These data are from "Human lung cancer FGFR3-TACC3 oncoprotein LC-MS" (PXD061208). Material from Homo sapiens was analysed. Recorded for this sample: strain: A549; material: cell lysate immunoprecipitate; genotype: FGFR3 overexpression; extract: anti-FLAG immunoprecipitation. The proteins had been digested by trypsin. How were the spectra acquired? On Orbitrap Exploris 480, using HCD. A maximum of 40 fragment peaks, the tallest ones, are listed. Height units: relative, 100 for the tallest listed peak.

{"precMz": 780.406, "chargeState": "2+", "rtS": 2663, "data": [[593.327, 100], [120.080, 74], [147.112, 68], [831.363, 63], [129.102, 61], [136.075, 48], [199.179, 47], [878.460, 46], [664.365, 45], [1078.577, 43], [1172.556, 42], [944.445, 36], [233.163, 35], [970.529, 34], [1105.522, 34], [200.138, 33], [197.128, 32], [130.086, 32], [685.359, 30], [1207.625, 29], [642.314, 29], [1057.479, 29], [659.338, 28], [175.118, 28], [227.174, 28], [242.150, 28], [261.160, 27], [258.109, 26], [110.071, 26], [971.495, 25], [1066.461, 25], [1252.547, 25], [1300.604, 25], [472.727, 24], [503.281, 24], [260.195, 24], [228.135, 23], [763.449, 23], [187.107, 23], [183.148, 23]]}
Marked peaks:
147.112,y1
260.195,y2
503.281,y4
831.363,b8
944.445,b9
1172.556,b11
1300.604,b12
129.102,y1-H2O
130.086,y1-NH3
258.109,int. T(-18.01)SS
Ranked matches: {"M(+15.99)ANIT(-18.01)SSQILDQLK": "10%", "M(+15.99)ANITS(-18.01)SQILDQLK": "10%", "M(+15.99)ANITSS(-18.01)QILDQLK": "10%"}
Localization is not certain.